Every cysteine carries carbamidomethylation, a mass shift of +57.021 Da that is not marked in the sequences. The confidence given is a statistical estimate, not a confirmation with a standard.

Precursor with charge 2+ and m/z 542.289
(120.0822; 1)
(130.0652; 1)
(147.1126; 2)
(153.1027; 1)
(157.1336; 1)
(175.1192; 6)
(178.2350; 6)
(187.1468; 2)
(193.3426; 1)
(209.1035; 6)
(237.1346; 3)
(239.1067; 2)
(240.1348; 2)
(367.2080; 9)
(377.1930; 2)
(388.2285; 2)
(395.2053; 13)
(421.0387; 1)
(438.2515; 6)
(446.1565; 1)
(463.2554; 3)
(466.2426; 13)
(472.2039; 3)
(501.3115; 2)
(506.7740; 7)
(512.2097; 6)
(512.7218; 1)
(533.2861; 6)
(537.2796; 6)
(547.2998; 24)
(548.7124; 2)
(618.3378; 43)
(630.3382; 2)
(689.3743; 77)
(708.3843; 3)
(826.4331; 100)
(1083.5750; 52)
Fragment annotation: {"y1": 175.1192, "y4": 547.2998, "y5": 618.3378, "y6": 689.3743, "y7": 826.4331, "y8^2+": 463.2554, "y9^2+": 506.7740, "b4": 395.2053, "b5": 466.2426, "b6": 537.2796, "b3-H2O": 240.1348, "b4-H2O": 377.1930, "a4": 367.2080, "p-H2O^2+": 533.2861, "p": 1083.5750, "internal-HA": 209.1035, "internal-VH": 237.1346, "immonium F": 120.0822}
ID: ASVHAAPQFR 99%
Calculated mass: 1082.5621 Da
Intensity explained: 89%

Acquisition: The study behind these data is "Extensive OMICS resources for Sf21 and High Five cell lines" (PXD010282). Organisms in this study: Spodoptera frugiperda and Trichoplusia ni. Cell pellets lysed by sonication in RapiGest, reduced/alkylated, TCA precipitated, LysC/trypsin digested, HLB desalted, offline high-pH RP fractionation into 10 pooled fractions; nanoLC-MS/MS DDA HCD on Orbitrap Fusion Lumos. The sample: strain: High Five; material: cells; extract: tryptic peptides, high pH reversed-phase prefractionated; method: MaxQuant Andromeda peak list, HCD FTMS. The protein sample was treated with trypsin for digestion. Fragments with a clear isotope pattern were recalculated as singly charged ions.